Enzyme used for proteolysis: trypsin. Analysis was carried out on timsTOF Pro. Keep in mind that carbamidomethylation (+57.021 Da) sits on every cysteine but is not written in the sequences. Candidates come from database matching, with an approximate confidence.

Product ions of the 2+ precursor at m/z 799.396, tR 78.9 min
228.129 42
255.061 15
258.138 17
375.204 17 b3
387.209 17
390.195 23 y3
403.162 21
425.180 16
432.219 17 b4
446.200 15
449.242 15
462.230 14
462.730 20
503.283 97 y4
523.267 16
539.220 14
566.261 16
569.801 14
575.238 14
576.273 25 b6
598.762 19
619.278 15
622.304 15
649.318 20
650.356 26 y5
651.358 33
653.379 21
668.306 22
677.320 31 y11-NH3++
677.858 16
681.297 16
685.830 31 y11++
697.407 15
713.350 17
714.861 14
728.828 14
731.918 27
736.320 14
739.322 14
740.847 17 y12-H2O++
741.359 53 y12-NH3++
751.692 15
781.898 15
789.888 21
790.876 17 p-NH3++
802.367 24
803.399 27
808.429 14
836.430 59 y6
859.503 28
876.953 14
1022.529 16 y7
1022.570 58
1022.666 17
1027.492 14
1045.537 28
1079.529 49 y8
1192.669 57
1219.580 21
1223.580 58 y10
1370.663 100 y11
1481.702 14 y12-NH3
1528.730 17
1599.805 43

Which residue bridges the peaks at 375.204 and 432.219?
The gap comes to 57.015. The residue that fits is glycine (G), residue mass 57.021.

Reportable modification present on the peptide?
No modifications to list.

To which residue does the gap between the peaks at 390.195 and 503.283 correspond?
Gap: 113.088 | Match: leucine or isoleucine (L/I) | Residue mass: 113.084

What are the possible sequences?
VQFGSGWWFLDQK - 99%

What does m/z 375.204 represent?
The peak at m/z 375.204 is the ion b3, which here means the first 3 residues (VQF), charge 1+.

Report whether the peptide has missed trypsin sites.
There are none.